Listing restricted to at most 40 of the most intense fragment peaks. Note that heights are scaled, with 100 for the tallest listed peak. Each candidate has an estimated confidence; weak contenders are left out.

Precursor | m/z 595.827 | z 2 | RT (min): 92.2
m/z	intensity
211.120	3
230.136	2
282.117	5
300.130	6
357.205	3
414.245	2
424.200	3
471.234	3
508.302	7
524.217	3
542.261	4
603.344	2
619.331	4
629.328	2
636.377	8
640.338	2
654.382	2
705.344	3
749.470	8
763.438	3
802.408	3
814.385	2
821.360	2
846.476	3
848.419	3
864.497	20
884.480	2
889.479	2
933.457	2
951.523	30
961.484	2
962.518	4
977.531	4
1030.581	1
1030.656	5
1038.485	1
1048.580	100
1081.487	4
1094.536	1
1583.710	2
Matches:
1. AAPSDLQIFTK (0.99)
Mods: none
Molecular formula: C54H87N13O17
Monoisotopic mass: 1189.6343 Da
Bonds covered: 5 of 10
Source protein: Nicalin (ncln.L, Q6GQK1)
Fragment annotation:
211.120	3	none
230.136	2	none
282.117	5	none
300.130	6	none
357.205	3	none
414.245	2	none
424.200	3	none
471.234	3	none
508.302	7	none
524.217	3	none
542.261	4	none
603.344	2	none
619.331	4	none
629.328	2	none
636.377	8	y5
640.338	2	none
654.382	2	none
705.344	3	none
749.470	8	y6
763.438	3	none
802.408	3	none
814.385	2	none
821.360	2	none
846.476	3	y7-H2O
848.419	3	none
864.497	20	y7
884.480	2	none
889.479	2	none
933.457	2	none
951.523	30	y8
961.484	2	none
962.518	4	none
977.531	4	none
1030.581	1	y9-H2O
1030.656	5	none
1038.485	1	none
1048.580	100	y9
1081.487	4	none
1094.536	1	none
1583.710	2	none

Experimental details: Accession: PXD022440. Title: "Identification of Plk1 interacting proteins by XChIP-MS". This sample is of Xenopus laevis origin. Sample conditions: material: chromatin immunoprecipitate from sperm nuclei replicated in egg extract; extract: formaldehyde cross-linked chromatin immunoprecipitation, in-gel tryptic digest. The digestion used trypsin. The peptides were measured on TripleTOF 4600.